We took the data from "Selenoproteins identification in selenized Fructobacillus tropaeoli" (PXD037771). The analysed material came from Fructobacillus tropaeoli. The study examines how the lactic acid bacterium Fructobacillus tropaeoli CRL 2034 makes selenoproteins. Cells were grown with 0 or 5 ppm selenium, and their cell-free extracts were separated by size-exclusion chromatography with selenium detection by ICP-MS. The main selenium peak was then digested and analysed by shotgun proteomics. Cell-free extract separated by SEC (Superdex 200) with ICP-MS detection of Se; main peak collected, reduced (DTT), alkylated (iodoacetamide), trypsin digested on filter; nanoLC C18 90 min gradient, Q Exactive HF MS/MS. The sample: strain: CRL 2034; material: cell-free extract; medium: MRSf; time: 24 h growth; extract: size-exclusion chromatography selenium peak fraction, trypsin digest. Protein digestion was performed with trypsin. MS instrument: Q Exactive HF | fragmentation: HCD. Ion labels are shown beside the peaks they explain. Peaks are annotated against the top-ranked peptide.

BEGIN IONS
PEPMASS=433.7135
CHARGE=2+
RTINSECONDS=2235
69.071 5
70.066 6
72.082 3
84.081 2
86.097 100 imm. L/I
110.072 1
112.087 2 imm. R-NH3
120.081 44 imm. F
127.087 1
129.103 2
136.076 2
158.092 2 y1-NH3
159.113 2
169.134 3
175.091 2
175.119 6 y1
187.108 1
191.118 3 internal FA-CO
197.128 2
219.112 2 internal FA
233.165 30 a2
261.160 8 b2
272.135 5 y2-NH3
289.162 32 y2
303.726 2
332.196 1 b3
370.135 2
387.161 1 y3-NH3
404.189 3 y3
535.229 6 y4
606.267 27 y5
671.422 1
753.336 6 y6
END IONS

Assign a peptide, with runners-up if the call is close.
IFAMDNR
Chance of being right: 0.99